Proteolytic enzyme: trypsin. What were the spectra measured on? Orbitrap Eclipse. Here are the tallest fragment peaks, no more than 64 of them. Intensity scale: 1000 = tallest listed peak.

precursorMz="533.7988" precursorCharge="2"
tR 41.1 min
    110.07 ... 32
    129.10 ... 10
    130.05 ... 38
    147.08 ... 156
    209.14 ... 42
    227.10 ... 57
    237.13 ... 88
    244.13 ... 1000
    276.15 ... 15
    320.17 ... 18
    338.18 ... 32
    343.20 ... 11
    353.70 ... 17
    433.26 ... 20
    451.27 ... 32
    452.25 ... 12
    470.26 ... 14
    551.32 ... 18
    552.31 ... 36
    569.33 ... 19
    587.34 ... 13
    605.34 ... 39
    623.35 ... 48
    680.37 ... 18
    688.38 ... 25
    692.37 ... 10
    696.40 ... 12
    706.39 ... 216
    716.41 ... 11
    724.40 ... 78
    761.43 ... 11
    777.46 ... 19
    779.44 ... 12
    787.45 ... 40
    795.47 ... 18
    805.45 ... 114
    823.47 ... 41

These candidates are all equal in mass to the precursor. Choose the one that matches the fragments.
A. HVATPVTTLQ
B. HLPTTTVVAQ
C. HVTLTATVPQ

C

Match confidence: very strong
Fragment ions:
| m/z | ion |
|---|---|
| 110.07 | H immonium |
| 130.05 | y1-NH3 |
| 147.08 | y1 |
| 209.14 | a2 |
| 227.10 | y2-NH3 |
| 237.13 | b2 |
| 244.13 | y2 |
| 320.17 | b3-H2O |
| 338.18 | b3 |
| 343.20 | y3 |
| 353.70 | b7-H2O++ |
| 433.26 | b4-H2O |
| 451.27 | b4 |
| 552.31 | b5 |
| 605.34 | b6-H2O |
| 623.35 | b6 |
| 696.40 | a7 |
| 706.39 | b7-H2O |
| 724.40 | b7 |
| 795.47 | a8 |
| 805.45 | b8-H2O |
| 823.47 | b8 |